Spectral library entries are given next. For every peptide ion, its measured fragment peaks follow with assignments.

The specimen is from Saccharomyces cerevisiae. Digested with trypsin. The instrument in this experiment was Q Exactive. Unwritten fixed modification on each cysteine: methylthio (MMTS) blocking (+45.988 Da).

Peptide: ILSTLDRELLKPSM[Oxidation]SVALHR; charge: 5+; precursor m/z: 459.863
    161.091 9
    169.097 8
    169.133 9
    171.112 19
    173.128 22
    175.119 62 = y1
    183.113 19
    185.164 9
    197.128 19
    199.180 74 = a2
    201.123 35
    203.066 19
    215.139 7
    227.174 26 = b2
    246.180 17
    254.149 19
    260.197 8
    274.103 21
    287.138 17
    296.196 10 = b3-H2O
    312.177 73 = y2
    317.218 22
    346.176 19
    358.227 34
    359.216 21
    411.694 22
    415.765 61
    416.260 18
    425.260 26 = y3
    428.261 10 = b11 3+
    430.301 16
    431.303 26
    450.765 26
    451.229 7
    475.262 10 = y9-CH4SO 2+
    496.298 100 = y4
    507.261 26 = y9 2+
    514.237 8
    530.789 16
    531.326 43
    543.385 32
    544.389 38
    547.254 8
    584.334 9
    585.345 15
    627.686 9 = y16 3+
    628.015 15 = y16 3+ isotope
    644.403 26
    651.290 7
    660.331 8
    661.358 10 = y17 3+
    672.399 18
    682.394 21 = y6
    690.709 8
    692.368 9
    715.447 30
    740.429 9
    815.425 9
    822.379 18
    830.519 43
    928.507 31 = b8
    949.515 20 = y9-CH4SO
    1013.528 8
    1056.596 20
Estimated confidence: 99%

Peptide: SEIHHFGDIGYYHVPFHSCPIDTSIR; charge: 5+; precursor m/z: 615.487
    211.144 6 = internal PI
    215.139 12
    217.080 26 = b2
    217.133 7
    225.098 6 = internal HS
    251.149 17 = internal IH
    257.140 7 = internal HF-CO
    263.103 12
    285.134 7 = internal HF
    310.212 12
    320.123 8 = internal FGD
    326.170 7 = internal PID
    375.234 15 = y3
    382.188 11 = internal PFH
    401.229 28 = y7 2+
    452.260 23
    462.203 11 = b8 2+
    467.223 10 = b4
    469.219 6 = internal PFHS
    476.282 62 = y4
    504.748 6
    508.802 9
    519.566 8 = b13 3+
    531.744 6
    547.255 14 = b10 2+
    578.770 7 = y10-H2O 2+
    587.771 15 = y10 2+
    591.308 100 = y5
    604.281 12 = b5
    618.216 6 = internal PFHSC
    620.281 8
    628.784 10 = b11 2+
    629.294 8
    634.292 5
    701.321 3 = b12-H2O 2+
    702.992 5
    704.394 27 = y6
    707.325 6
    709.827 11 = y12 2+
    710.326 15 = b12 2+
    743.353 11
    778.847 14 = b13 2+
    792.338 7
    792.881 5
    801.445 87 = y7
    820.372 5
    828.383 9 = b14 2+
    828.892 11 = b14 2+ isotope
    903.513 56
    923.401 13 = b8
    929.394 10 = b24 3+
    943.382 6
    950.441 28 = y8
    953.414 4
    1016.601 5
    1019.465 6 = y17 2+
    1037.471 28 = y9
    1039.466 7
    1090.476 6
    1093.510 15 = b10
    1117.646 6
    1256.573 13 = b11
    1418.649 10 = y12
    1419.639 20 = b12
Estimated confidence: 99%

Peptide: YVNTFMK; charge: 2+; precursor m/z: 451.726
    66.201 3
    69.070 2
    70.066 17
    72.081 65 = Imm-V
    74.060 5 = Imm-T
    84.045 7
    84.081 35 = Imm-K-NH3
    84.086 1
    86.097 100
    87.056 3 = Imm-N
    88.040 4
    100.087 2
    101.071 4
    101.107 3 = Imm-K
    102.055 5
    104.053 1 = Imm-M
    110.071 6
    112.087 3
    115.087 2
    120.081 29 = Imm-F
    128.071 4
    129.102 49 = y1-H2O
    130.086 13 = y1-NH3
    136.075 97 = Imm-Y
    143.118 19
    147.112 26 = y1
    157.133 6
    171.112 16
    175.119 10
    179.081 3
    183.112 2
    185.164 6
    187.143 4
    199.179 3
    200.139 5
    207.112 5
    213.159 3
    215.138 2
    216.097 5 = internal NT
    218.150 8
    232.140 4
    234.144 4
    235.106 5
    235.144 41 = a2
    244.128 1
    249.122 2 = internal TF
    260.196 4
    263.138 3 = b2
    278.153 11 = y2
    315.165 2 = internal VNT
    363.164 8 = internal NTF
    425.221 6 = y3
    460.196 3
    503.225 1
    526.267 5 = y4
    577.369 2
    583.245 2
    600.243 3
    617.250 4
    618.253 5
    623.285 4 = y5-NH3
    640.309 19 = y5
    690.343 3
    739.380 10 = y6
Estimated confidence: 99%